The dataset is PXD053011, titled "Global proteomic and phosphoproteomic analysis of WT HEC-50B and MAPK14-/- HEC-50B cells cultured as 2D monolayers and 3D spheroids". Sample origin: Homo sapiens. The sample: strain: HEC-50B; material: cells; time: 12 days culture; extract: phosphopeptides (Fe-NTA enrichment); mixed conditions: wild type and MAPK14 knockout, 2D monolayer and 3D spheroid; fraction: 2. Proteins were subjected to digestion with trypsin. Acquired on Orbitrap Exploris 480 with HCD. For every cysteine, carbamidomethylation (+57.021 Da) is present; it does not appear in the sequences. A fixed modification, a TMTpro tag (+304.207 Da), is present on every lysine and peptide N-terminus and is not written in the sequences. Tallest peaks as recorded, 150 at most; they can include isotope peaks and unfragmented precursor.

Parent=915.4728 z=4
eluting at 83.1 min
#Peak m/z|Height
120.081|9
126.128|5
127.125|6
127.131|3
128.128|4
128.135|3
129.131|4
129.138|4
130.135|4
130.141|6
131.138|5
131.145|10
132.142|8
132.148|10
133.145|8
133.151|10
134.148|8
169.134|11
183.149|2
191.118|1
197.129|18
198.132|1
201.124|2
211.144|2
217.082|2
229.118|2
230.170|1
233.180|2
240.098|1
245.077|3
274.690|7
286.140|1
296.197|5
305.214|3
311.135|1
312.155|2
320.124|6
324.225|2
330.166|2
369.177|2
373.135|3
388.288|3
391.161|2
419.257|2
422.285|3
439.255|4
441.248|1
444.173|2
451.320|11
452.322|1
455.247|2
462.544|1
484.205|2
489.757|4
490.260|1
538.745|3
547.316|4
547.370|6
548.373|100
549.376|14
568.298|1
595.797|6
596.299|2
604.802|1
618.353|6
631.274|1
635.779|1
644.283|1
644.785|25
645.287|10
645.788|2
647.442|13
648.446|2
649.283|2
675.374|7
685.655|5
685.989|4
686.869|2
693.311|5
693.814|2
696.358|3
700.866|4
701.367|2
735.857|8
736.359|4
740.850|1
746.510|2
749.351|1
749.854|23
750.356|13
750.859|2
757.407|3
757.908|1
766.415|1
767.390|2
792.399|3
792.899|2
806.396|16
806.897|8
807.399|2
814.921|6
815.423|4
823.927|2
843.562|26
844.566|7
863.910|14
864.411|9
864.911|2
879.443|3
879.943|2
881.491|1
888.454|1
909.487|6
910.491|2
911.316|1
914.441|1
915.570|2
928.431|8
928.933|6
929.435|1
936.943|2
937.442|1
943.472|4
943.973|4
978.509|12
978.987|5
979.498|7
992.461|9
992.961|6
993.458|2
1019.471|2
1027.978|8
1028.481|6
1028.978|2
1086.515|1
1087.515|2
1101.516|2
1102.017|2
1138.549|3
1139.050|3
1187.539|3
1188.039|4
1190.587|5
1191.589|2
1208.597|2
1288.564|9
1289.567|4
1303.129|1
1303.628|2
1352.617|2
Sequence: NGAAGPHS[+79.9663]PDPLLDEQAFGDLTDLPVVPK 0.99
Monoisotopic mass: 3657.8577 Da
Error: +1.2 ppm
Share of listed intensity explained: 89%
Cleavages seen: 21 of 28
Protein: Cdc42 effector protein 4 (CDC42EP4, Q9H3Q1)
Position in protein: 167-195
Observed mass: 3657.862 Da
Matched peaks: imm(F) at 120.081, tag reporter at 126.128, tag reporter at 127.125, tag reporter at 127.131, tag reporter at 128.128, tag reporter at 128.135, tag reporter at 129.131, tag reporter at 129.138, tag reporter at 130.135, tag reporter at 130.141, tag reporter at 131.138, tag reporter at 131.145, tag reporter at 132.142, tag reporter at 132.148, tag reporter at 133.145, tag reporter at 133.151, tag reporter at 134.148, int. PV-CO at 169.134, int. PL-CO at 183.149, int. PV at 197.129, int. PV 13C at 198.132, int. LD-CO at 201.124, int. PL at 211.144, int. TD at 217.082, int. LD at 229.118, int. DE at 245.077, y2++ at 274.690, int. GDL at 286.140, int. PVV at 296.197, whole tag at 305.214, int. DLT-H2O at 312.155, int. FGD at 320.124, y3++ at 324.225, int. DLT at 330.166, int. DEQ at 373.135, int. AFGD at 391.161, b1+ at 419.257, y5++ at 422.285, int. DPLL at 439.255, int. DEQA at 444.173, y1+ at 451.320, y1+ 13C at 452.322, b7++ at 455.247, b8-H3PO4++ at 489.757, b8-H3PO4++ 13C at 490.260, b8++ at 538.745, b3+ at 547.316, y2+ at 548.373, y2+ 13C at 549.376, int. PLLDE at 568.298, b10-H3PO4++ at 595.797, b10-H3PO4++ 13C at 596.299, b4+ at 618.353, b10-H2O++ at 635.779, b10++ at 644.785, b10++ 13C at 645.287, b10++ 13C2 at 645.788, y3+ at 647.442, y3+ 13C at 648.446, b5+ at 675.374, b11++ at 693.311, b11++ 13C at 693.814, int. PLLDEQ at 696.358, b12-H3PO4++ at 700.866, b12-H3PO4++ 13C at 701.367, b12-H2O++ at 740.850, y4+ at 746.510, b12++ at 749.854, b12++ 13C at 750.356, b12++ 13C2 at 750.859, b13-H3PO4++ at 757.407, b13-H3PO4++ 13C at 757.908, b13++ at 806.396, b13++ 13C at 806.897, b13++ 13C2 at 807.399, b14-H3PO4++ at 814.921, b14-H3PO4++ 13C at 815.423, y5+ at 843.562, y5+ 13C at 844.566, b14++ at 863.910, b14++ 13C at 864.411, b14++ 13C2 at 864.911, b15-H3PO4++ at 879.443, b15-H3PO4++ 13C at 879.943, a7+ at 881.491, b7+ at 909.487, b7+ 13C at 910.491, b15++ at 928.431, b15++ 13C at 928.933, b15++ 13C2 at 929.435, b16-H3PO4++ at 943.472, b16-H3PO4++ 13C at 943.973, b8-H3PO4+ at 978.509, b17-H3PO4++ at 978.987, b16++ at 992.461, b16++ 13C at 992.961, b16++ 13C2 at 993.458, b17-NH3++ at 1019.471, b17++ at 1027.978, b17++ 13C at 1028.481, b17++ 13C2 at 1028.978, b18++ at 1101.516, b18++ 13C at 1102.017, b20-H3PO4++ at 1138.549, b20-H3PO4++ 13C at 1139.050, b20++ at 1187.539, b20++ 13C at 1188.039, b10-H3PO4+ at 1190.587, b10-H3PO4+ 13C at 1191.589, b10+ at 1288.564, b10+ 13C at 1289.567, b23-H3PO4++ at 1303.129, b23-H3PO4++ 13C at 1303.628